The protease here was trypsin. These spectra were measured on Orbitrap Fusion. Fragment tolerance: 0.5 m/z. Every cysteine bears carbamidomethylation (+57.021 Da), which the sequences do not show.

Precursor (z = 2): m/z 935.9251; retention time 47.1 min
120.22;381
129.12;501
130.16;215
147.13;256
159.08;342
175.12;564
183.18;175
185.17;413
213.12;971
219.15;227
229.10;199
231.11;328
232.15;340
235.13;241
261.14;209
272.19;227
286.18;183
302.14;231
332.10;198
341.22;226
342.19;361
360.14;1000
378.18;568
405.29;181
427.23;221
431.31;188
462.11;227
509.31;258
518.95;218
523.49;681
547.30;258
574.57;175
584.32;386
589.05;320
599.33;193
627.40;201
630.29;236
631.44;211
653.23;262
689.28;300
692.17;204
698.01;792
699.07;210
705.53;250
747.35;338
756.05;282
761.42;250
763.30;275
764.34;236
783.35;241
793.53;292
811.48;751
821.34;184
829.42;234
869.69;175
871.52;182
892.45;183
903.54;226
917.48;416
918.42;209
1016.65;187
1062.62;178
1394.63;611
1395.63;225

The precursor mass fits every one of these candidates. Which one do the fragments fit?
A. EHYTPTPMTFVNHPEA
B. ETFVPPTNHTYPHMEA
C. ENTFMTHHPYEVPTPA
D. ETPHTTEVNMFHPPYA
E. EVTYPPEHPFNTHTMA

Answer: B, ETFVPPTNHTYPHMEA. Matched b and y ions per candidate: 4 for A, 11 for B, 3 for C, 6 for D and 5 for E.

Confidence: 99%
Peak annotations:
360.14  b3-H2O
213.12  b2-H2O
698.01  y12++
1394.63  y12
378.18  b3
584.32  y5
120.22  immonium F
747.35  y6
231.11  b2
761.42  b13++
219.15  y2
1395.63  y12 M+1
332.10  y3-H2O
871.52  y15++